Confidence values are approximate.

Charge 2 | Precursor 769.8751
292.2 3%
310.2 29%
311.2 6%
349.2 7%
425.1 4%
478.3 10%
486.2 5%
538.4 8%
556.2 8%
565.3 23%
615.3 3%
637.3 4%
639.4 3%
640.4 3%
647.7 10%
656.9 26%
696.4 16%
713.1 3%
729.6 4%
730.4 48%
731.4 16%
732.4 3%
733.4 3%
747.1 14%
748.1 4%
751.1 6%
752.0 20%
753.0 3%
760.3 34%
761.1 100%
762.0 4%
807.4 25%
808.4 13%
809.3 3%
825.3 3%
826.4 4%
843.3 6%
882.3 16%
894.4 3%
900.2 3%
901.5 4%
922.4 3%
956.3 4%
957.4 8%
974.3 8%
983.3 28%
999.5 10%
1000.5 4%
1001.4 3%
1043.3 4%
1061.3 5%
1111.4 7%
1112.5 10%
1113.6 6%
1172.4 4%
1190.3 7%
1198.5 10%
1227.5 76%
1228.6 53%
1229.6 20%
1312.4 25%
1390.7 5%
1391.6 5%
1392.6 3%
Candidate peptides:
1) IINSQTWMSETTK (very likely, 90%)
Bonds covered: 9 of 12 | From protein: Putative endopeptidase (SAMN02745229_03745, A0A1M6EM26) | Protein positions: 403-415 | Measured neutral mass: 1537.736 Da | Specificity: one end was not made by the enzyme | Order taken from the database: T11-K13
Explained peaks: 349.2 = y3; 478.3 = y4; 538.4 = b5-H2O; 556.2 = b5; 565.3 = y5; 647.7 = y11-H2O 2+; 656.9 = y11 2+; 696.4 = y6; 761.1 = parent-H2O 2+; 825.3 = b7-H2O; 826.4 = b7-NH3; 843.3 = b7; 882.3 = y7; 956.3 = b8-H2O; 957.4 = b8-NH3; 974.3 = b8; 983.3 = y8; 1043.3 = b9-H2O; 1061.3 = b9; 1111.4 = y9; 1172.4 = b10-H2O; 1190.3 = b10; 1198.5 = y10; 1312.4 = y11

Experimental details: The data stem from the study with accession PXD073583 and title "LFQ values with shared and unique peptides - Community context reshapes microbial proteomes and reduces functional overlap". The protease used was trypsin. Fragmentation = CID. Expect fragment mass errors of up to 0.5 m/z.